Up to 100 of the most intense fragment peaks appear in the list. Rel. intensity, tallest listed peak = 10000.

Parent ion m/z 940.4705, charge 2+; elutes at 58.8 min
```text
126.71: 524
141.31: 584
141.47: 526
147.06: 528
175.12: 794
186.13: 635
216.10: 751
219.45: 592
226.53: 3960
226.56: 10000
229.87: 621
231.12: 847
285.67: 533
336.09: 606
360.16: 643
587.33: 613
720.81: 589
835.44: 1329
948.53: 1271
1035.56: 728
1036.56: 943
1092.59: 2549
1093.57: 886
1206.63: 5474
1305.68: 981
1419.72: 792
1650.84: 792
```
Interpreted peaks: {"175.12": "y1", "216.10": "internal TN", "231.12": "b2", "360.16": "b3", "587.33": "y6", "835.44": "y8", "948.53": "y9", "1035.56": "y10", "1036.56": "y10 13C", "1092.59": "y11", "1206.63": "y12", "1305.68": "y13", "1419.72": "y14"}
Assignment: VMETNVNGSLFTAQAAAR (firm, 99%)
Formula: C79H130N24O27S; Matched intensity: 45%; Bonds covered: 11 of 17; Observed mass: 1878.926 Da; Order not fixed by the main ion series: V1-M2, F11-T12, A13-A17

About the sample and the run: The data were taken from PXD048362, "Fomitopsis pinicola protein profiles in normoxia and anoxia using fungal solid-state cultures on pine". Organism: Fomitopsis pinicola. Protein digestion was performed with trypsin. Tandem mass spectra were obtained on Orbitrap Exploris 480.